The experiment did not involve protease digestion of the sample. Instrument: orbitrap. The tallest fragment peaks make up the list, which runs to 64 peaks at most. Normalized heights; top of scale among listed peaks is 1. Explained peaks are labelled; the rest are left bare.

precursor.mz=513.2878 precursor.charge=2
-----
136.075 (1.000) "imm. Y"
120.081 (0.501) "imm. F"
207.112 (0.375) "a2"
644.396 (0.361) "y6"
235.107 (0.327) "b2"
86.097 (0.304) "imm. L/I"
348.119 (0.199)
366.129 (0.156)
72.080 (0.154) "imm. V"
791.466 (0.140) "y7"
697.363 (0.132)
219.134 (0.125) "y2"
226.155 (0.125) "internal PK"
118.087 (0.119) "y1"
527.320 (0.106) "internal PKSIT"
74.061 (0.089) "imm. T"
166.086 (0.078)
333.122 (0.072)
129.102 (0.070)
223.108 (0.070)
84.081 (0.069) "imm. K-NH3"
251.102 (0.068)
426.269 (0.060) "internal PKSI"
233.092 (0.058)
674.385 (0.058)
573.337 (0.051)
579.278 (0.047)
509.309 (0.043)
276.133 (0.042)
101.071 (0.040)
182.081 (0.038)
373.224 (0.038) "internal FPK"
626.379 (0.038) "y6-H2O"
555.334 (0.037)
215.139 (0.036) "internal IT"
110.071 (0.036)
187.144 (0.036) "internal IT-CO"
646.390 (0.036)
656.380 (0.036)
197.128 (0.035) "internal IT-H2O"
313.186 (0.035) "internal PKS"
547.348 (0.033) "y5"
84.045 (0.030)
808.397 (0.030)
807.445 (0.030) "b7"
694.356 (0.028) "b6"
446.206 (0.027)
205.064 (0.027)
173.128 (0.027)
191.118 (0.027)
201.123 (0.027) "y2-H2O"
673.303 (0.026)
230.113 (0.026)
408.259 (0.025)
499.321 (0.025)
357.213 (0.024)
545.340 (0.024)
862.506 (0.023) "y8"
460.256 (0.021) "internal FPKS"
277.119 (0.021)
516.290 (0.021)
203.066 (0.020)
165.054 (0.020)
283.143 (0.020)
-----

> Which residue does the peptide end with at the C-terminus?
Valine, i.e. V.

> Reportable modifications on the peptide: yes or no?
No modifications to list.

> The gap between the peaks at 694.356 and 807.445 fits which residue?
gap=113.089; residue=leucine or isoleucine (L/I); residue mass=113.084

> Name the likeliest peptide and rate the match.
#1 YAFPKSITV (0.99)

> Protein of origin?
Monocarboxylate transporter 1 (SLC16A1, P53985), residues 34 to 42.

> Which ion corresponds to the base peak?
m/z 136.075, ion imm. Y, the immonium ion of tyrosine.

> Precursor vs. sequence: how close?
Referenced to the computed m/z of 513.2869, the error is +1.7 ppm.

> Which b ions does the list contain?
b2, b6 and b7.